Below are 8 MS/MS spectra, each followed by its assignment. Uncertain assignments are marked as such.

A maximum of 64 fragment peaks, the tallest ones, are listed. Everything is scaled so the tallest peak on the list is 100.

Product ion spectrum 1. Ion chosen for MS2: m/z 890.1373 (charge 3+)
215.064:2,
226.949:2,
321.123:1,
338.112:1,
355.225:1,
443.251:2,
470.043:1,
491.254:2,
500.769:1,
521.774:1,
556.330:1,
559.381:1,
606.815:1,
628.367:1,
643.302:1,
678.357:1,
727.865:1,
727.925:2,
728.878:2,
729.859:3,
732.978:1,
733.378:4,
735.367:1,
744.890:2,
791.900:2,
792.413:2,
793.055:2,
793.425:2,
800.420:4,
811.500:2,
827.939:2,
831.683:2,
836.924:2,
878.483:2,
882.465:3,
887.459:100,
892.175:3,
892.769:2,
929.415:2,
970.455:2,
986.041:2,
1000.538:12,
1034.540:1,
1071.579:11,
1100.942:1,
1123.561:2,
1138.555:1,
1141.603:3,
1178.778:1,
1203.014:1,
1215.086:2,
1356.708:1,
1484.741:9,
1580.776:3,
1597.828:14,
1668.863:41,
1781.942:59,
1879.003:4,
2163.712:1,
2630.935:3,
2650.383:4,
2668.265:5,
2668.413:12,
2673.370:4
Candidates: {"SNTHEFVNLVK[+86.0368]ELALPGELTQSR": "weak, 40%"}
Assignments:
215.064:2 "unassigned",
226.949:2 "unassigned",
321.123:1 "unassigned",
338.112:1 "unassigned",
355.225:1 "unassigned",
443.251:2 "internal VK[+86.0368]E",
470.043:1 "unassigned",
491.254:2 "y4",
500.769:1 "y9^2+",
521.774:1 "unassigned",
556.330:1 "unassigned",
559.381:1 "unassigned",
606.815:1 "unassigned",
628.367:1 "unassigned",
643.302:1 "unassigned",
678.357:1 "b11^2+",
727.865:1 "unassigned",
727.925:2 "unassigned",
728.878:2 "unassigned",
729.859:3 "unassigned",
732.978:1 "unassigned",
733.378:4 "y6",
735.367:1 "unassigned",
744.890:2 "unassigned",
791.900:2 "unassigned",
792.413:2 "unassigned",
793.055:2 "unassigned",
793.425:2 "unassigned",
800.420:4 "unassigned",
811.500:2 "unassigned",
827.939:2 "unassigned",
831.683:2 "unassigned",
836.924:2 "unassigned",
878.483:2 "unassigned",
882.465:3 "b15-H2O^2+",
887.459:100 "y8",
892.175:3 "unassigned",
892.769:2 "unassigned",
929.415:2 "b8",
970.455:2 "unassigned",
986.041:2 "unassigned",
1000.538:12 "y9",
1034.540:1 "unassigned",
1071.579:11 "y10",
1100.942:1 "unassigned",
1123.561:2 "b10-H2O",
1138.555:1 "unassigned",
1141.603:3 "unassigned",
1178.778:1 "unassigned",
1203.014:1 "unassigned",
1215.086:2 "unassigned",
1356.708:1 "unassigned",
1484.741:9 "b12",
1580.776:3 "b13-NH3",
1597.828:14 "b13",
1668.863:41 "b14",
1781.942:59 "b15",
1879.003:4 "b16",
2163.712:1 "unassigned",
2630.935:3 "unassigned",
2650.383:4 "unassigned",
2668.265:5 "unassigned",
2668.413:12 "prec",
2673.370:4 "unassigned"

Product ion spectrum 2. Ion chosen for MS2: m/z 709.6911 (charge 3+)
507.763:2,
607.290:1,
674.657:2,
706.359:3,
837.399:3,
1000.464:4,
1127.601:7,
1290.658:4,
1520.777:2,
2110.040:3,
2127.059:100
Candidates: {"VKHK[+86.0368]QC[+57.0215]FLYMVC[+57.0215]QTAK": "very weak, 20%", "VK[+86.0368]HKQC[+57.0215]FLYMVC[+57.0215]QTAK": "very weak, 20%"}
Assignments, assuming the first:
507.763:2 "b7^2+",
607.290:1 "y5",
674.657:2 "unassigned",
706.359:3 "y6",
837.399:3 "y7",
1000.464:4 "y8",
1127.601:7 "b8",
1290.658:4 "b9",
1520.777:2 "b11",
2110.040:3 "unassigned",
2127.059:100 "prec"

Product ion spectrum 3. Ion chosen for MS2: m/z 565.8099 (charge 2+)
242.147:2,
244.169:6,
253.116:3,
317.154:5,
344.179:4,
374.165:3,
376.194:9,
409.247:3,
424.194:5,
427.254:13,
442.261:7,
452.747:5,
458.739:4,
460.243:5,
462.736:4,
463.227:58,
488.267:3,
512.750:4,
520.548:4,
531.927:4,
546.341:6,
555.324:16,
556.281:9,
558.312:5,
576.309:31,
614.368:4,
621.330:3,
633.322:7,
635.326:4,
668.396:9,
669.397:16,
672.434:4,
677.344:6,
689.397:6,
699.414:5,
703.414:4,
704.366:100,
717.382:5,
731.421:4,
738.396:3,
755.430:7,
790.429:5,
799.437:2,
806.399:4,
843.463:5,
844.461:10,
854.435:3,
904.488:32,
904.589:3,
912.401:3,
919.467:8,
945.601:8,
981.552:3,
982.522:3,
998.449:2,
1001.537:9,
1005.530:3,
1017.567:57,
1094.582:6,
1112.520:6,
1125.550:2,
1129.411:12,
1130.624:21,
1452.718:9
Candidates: {"ALK[+114.0317]QISSNR": "strong, 90%"}
Monoisotopic mass: 1129.6091 Da | Protein match: S-formylglutathione hydrolase (Esd, Q9R0P3)
Assignments:
242.147:2 "unassigned",
244.169:6 "unassigned",
253.116:3 "unassigned",
317.154:5 "unassigned",
344.179:4 "y6-NH3^2+",
374.165:3 "unassigned",
376.194:9 "y3",
409.247:3 "b3-H2O",
424.194:5 "unassigned",
427.254:13 "b3",
442.261:7 "unassigned",
452.747:5 "unassigned",
458.739:4 "unassigned",
460.243:5 "unassigned",
462.736:4 "unassigned",
463.227:58 "y4",
488.267:3 "unassigned",
512.750:4 "unassigned",
520.548:4 "unassigned",
531.927:4 "unassigned",
546.341:6 "unassigned",
555.324:16 "unassigned",
556.281:9 "unassigned",
558.312:5 "unassigned",
576.309:31 "y5",
614.368:4 "unassigned",
621.330:3 "unassigned",
633.322:7 "unassigned",
635.326:4 "unassigned",
668.396:9 "b5",
669.397:16 "unassigned",
672.434:4 "unassigned",
677.344:6 "unassigned",
689.397:6 "unassigned",
699.414:5 "unassigned",
703.414:4 "unassigned",
704.366:100 "y6",
717.382:5 "unassigned",
731.421:4 "unassigned",
738.396:3 "b6-NH3",
755.430:7 "b6",
790.429:5 "unassigned",
799.437:2 "unassigned",
806.399:4 "unassigned",
843.463:5 "unassigned",
844.461:10 "unassigned",
854.435:3 "unassigned",
904.488:32 "unassigned",
904.589:3 "unassigned",
912.401:3 "unassigned",
919.467:8 "unassigned",
945.601:8 "unassigned",
981.552:3 "unassigned",
982.522:3 "unassigned",
998.449:2 "unassigned",
1001.537:9 "unassigned",
1005.530:3 "unassigned",
1017.567:57 "unassigned",
1094.582:6 "unassigned",
1112.520:6 "unassigned",
1125.550:2 "unassigned",
1129.411:12 "unassigned",
1130.624:21 "unassigned",
1452.718:9 "unassigned"

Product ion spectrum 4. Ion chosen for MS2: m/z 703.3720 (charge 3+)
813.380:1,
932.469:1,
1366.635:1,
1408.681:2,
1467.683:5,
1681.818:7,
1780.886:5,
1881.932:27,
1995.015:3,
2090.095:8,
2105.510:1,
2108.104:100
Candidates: {"LLTVK[+86.0368]TISHESGEHSAQGK": "weak, 40%"}
Assignments:
813.380:1 "y8",
932.469:1 "y17-H2O^2+",
1366.635:1 "y13",
1408.681:2 "unassigned",
1467.683:5 "y14",
1681.818:7 "y15",
1780.886:5 "y16",
1881.932:27 "y17",
1995.015:3 "y18",
2090.095:8 "unassigned",
2105.510:1 "unassigned",
2108.104:100 "prec"

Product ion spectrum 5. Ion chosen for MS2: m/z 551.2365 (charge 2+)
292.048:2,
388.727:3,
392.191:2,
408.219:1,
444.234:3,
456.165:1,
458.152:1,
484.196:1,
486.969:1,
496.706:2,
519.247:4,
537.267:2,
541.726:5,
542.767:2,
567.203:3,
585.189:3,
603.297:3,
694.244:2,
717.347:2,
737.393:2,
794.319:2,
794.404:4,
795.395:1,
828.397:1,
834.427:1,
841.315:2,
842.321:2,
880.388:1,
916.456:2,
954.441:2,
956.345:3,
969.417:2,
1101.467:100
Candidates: {"M[+15.9949]C[+57.0215]GK[+72.0211]EFNK": "weak, 40%"}
Assignments:
292.048:2 "unassigned",
388.727:3 "unassigned",
392.191:2 "unassigned",
408.219:1 "y3",
444.234:3 "unassigned",
456.165:1 "unassigned",
458.152:1 "unassigned",
484.196:1 "unassigned",
486.969:1 "unassigned",
496.706:2 "unassigned",
519.247:4 "y4-H2O",
537.267:2 "y4",
541.726:5 "unassigned",
542.767:2 "unassigned",
567.203:3 "unassigned",
585.189:3 "unassigned",
603.297:3 "unassigned",
694.244:2 "b5",
717.347:2 "unassigned",
737.393:2 "y5",
794.319:2 "unassigned",
794.404:4 "y6",
795.395:1 "unassigned",
828.397:1 "unassigned",
834.427:1 "unassigned",
841.315:2 "b6",
842.321:2 "unassigned",
880.388:1 "unassigned",
916.456:2 "unassigned",
954.441:2 "y7",
956.345:3 "unassigned",
969.417:2 "unassigned",
1101.467:100 "prec"

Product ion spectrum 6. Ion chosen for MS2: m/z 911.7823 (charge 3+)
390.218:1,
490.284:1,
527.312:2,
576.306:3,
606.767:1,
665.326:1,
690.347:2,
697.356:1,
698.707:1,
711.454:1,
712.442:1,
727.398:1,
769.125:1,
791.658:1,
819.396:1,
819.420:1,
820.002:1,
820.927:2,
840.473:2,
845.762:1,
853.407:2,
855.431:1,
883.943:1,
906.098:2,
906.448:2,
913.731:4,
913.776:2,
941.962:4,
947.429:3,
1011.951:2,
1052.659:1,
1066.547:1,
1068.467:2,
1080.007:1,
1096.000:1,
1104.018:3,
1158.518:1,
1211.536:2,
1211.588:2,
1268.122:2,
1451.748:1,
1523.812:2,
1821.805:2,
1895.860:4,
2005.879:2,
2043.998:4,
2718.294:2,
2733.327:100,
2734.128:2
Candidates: {"AQLK[+86.0368]AIEPQKEEADENYNSVNTR": "very weak, 35%"}
Assignments:
390.218:1 "unassigned",
490.284:1 "unassigned",
527.312:2 "b4",
576.306:3 "y5",
606.767:1 "unassigned",
665.326:1 "unassigned",
690.347:2 "y6",
697.356:1 "unassigned",
698.707:1 "unassigned",
711.454:1 "b6",
712.442:1 "unassigned",
727.398:1 "unassigned",
769.125:1 "unassigned",
791.658:1 "unassigned",
819.396:1 "unassigned",
819.420:1 "b14^2+",
820.002:1 "unassigned",
820.927:2 "unassigned",
840.473:2 "b7",
845.762:1 "unassigned",
853.407:2 "y7",
855.431:1 "unassigned",
883.943:1 "b15^2+",
906.098:2 "prec-NH3^3+",
906.448:2 "unassigned",
913.731:4 "unassigned",
913.776:2 "unassigned",
941.962:4 "unassigned",
947.429:3 "y16^2+",
1011.951:2 "y17^2+",
1052.659:1 "unassigned",
1066.547:1 "unassigned",
1068.467:2 "unassigned",
1080.007:1 "unassigned",
1096.000:1 "unassigned",
1104.018:3 "y19^2+",
1158.518:1 "unassigned",
1211.536:2 "y10",
1211.588:2 "unassigned",
1268.122:2 "unassigned",
1451.748:1 "b12",
1523.812:2 "unassigned",
1821.805:2 "unassigned",
1895.860:4 "unassigned",
2005.879:2 "y17-NH3",
2043.998:4 "b17",
2718.294:2 "unassigned",
2733.327:100 "prec",
2734.128:2 "unassigned"

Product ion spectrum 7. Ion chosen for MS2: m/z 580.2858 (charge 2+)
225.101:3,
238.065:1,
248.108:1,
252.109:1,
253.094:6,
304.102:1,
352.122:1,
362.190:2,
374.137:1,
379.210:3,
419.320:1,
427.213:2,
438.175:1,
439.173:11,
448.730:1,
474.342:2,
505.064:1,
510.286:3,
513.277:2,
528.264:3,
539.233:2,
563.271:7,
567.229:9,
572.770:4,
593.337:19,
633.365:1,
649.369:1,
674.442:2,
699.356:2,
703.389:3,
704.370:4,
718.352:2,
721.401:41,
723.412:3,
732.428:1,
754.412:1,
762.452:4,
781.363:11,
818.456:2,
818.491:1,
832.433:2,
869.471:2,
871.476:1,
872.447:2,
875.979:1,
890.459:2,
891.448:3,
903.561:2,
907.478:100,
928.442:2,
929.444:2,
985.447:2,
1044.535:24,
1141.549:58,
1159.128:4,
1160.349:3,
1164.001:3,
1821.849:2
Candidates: {"DHWQK[+86.0368]FGR": "strong, 90%"}
Monoisotopic mass: 1158.5570 Da | Protein match: Phosphoglucomutase-1 (Pgm1, Q9D0F9)
Assignments:
225.101:3 "a2",
238.065:1 "unassigned",
248.108:1 "unassigned",
252.109:1 "unassigned",
253.094:6 "b2",
304.102:1 "unassigned",
352.122:1 "unassigned",
362.190:2 "unassigned",
374.137:1 "unassigned",
379.210:3 "y3",
419.320:1 "unassigned",
427.213:2 "unassigned",
438.175:1 "unassigned",
439.173:11 "b3",
448.730:1 "unassigned",
474.342:2 "unassigned",
505.064:1 "unassigned",
510.286:3 "unassigned",
513.277:2 "unassigned",
528.264:3 "unassigned",
539.233:2 "a4",
563.271:7 "unassigned",
567.229:9 "b4",
572.770:4 "unassigned",
593.337:19 "y4",
633.365:1 "unassigned",
649.369:1 "unassigned",
674.442:2 "unassigned",
699.356:2 "unassigned",
703.389:3 "unassigned",
704.370:4 "y5-NH3",
718.352:2 "unassigned",
721.401:41 "y5",
723.412:3 "unassigned",
732.428:1 "unassigned",
754.412:1 "unassigned",
762.452:4 "unassigned",
781.363:11 "b5",
818.456:2 "unassigned",
818.491:1 "unassigned",
832.433:2 "unassigned",
869.471:2 "unassigned",
871.476:1 "unassigned",
872.447:2 "unassigned",
875.979:1 "unassigned",
890.459:2 "y6-NH3",
891.448:3 "unassigned",
903.561:2 "unassigned",
907.478:100 "y6",
928.442:2 "b6",
929.444:2 "b6 M+1",
985.447:2 "b7",
1044.535:24 "y7",
1141.549:58 "unassigned",
1159.128:4 "unassigned",
1160.349:3 "unassigned",
1164.001:3 "unassigned",
1821.849:2 "unassigned"

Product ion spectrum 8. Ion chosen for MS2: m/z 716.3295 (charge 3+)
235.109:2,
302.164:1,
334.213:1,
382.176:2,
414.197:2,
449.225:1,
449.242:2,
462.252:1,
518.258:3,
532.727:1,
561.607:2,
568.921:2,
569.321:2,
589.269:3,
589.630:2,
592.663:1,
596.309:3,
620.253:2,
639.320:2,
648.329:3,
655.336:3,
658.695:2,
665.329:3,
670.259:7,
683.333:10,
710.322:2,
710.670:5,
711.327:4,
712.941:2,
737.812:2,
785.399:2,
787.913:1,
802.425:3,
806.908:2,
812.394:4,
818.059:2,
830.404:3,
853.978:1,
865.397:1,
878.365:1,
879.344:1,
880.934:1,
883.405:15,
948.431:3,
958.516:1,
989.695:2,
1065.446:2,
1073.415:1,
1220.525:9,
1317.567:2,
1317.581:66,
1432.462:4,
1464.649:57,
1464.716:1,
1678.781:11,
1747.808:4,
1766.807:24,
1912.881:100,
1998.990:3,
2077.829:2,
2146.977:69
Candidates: {"AYFSK[+86.0368]FPGVWAHGDYC[+57.0215]R": "strong, 90%"}
Monoisotopic mass: 2145.9731 Da | Protein match: Acetoacetyl-CoA synthetase (Aacs, Q9D2R0)
Assignments:
235.109:2 "b2",
302.164:1 "unassigned",
334.213:1 "unassigned",
382.176:2 "b3",
414.197:2 "unassigned",
449.225:1 "unassigned",
449.242:2 "internal FSK[+86.0368]",
462.252:1 "unassigned",
518.258:3 "unassigned",
532.727:1 "y8^2+",
561.607:2 "unassigned",
568.921:2 "unassigned",
569.321:2 "unassigned",
589.269:3 "unassigned",
589.630:2 "unassigned",
592.663:1 "unassigned",
596.309:3 "internal FSK[+86.0368]F",
620.253:2 "unassigned",
639.320:2 "unassigned",
648.329:3 "internal PGVWAH",
655.336:3 "unassigned",
658.695:2 "unassigned",
665.329:3 "b5-H2O",
670.259:7 "y5",
683.333:10 "b5",
710.322:2 "prec-H2O^3+",
710.670:5 "prec-NH3^3+",
711.327:4 "unassigned",
712.941:2 "unassigned",
737.812:2 "unassigned",
785.399:2 "unassigned",
787.913:1 "unassigned",
802.425:3 "unassigned",
806.908:2 "unassigned",
812.394:4 "b6-H2O",
818.059:2 "unassigned",
830.404:3 "b6",
853.978:1 "unassigned",
865.397:1 "unassigned",
878.365:1 "y7",
879.344:1 "unassigned",
880.934:1 "unassigned",
883.405:15 "y14^2+",
948.431:3 "y15-NH3^2+",
958.516:1 "unassigned",
989.695:2 "unassigned",
1065.446:2 "unassigned",
1073.415:1 "unassigned",
1220.525:9 "y10",
1317.567:2 "unassigned",
1317.581:66 "y11",
1432.462:4 "unassigned",
1464.649:57 "y12",
1464.716:1 "unassigned",
1678.781:11 "y13",
1747.808:4 "y14-H2O",
1766.807:24 "unassigned",
1912.881:100 "y15",
1998.990:3 "unassigned",
2077.829:2 "unassigned",
2146.977:69 "prec"

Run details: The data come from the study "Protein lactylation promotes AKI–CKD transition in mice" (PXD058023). Sampled organism(s): Mus musculus. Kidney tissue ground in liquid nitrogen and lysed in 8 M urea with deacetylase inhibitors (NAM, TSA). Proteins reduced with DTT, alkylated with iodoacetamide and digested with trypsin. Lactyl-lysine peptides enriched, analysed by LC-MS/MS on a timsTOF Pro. The enzyme used for digestion was trypsin. The experiment used timsTOF Pro as its mass spectrometer. These are deconvoluted peaks, so an ion of higher charge, the precursor included, can appear at its 1+ m/z.